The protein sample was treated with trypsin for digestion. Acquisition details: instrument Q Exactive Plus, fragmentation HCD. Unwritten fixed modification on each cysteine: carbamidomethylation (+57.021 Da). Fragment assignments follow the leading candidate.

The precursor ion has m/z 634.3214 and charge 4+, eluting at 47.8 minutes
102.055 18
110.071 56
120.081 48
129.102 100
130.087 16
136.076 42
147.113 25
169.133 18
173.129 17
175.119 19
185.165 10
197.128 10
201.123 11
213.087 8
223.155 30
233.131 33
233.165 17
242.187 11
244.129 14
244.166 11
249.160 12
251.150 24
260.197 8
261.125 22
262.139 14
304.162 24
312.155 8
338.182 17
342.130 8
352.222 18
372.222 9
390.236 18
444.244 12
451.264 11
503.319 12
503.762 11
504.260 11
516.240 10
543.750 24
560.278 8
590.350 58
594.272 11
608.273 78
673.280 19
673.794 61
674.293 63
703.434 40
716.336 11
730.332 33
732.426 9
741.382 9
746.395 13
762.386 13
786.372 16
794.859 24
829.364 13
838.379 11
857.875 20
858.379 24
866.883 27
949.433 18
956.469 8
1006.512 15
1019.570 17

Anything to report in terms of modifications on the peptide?
Nope.

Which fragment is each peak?
147.113 [y1]; 262.139 [y2]; 390.236 [y3]; 503.319 [y4]; 590.350 [y5]; 703.434 [y6]; 352.222 [y6++]; 673.280 [b6]; 786.372 [b7]; 949.433 [b8]; 543.750 [b9++]; 608.273 [b10++]; 673.794 [b11++]; 730.332 [b12++]; 794.859 [b13++]; 838.379 [b14++]; 866.883 [b15++]; 129.102 [y1-H2O]; 130.087 [y1-NH3]; 244.129 [y2-H2O]; 372.222 [y3-H2O]; 829.364 [b14-H2O++]; 857.875 [b15-H2O++]; 858.379 [b15-NH3++]; 173.129 [int(IS-CO)]; 201.123 [int(IS)]; 242.187 [int(LK)]; 444.244 [int(SLKD)]; 102.055 [Imm-E]; 110.071 [Imm-H]; 136.076 [Imm-Y]; 674.293 [b11++ isotope]

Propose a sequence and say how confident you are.
TREGNDLYHEMIESGVISLKDK
Match probability: 0.99

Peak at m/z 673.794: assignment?
The annotation at m/z 673.794 is b11++, which stands for the first 11 residues (TREGNDLYHEM), charge 2+.

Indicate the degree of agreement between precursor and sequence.
m/z (calc) = 634.3193; error = +3.2 ppm.

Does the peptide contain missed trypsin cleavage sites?
2, after R2 and K20.

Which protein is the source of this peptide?
ATP synthase subunit beta (F6KMX5), residues 138 to 159.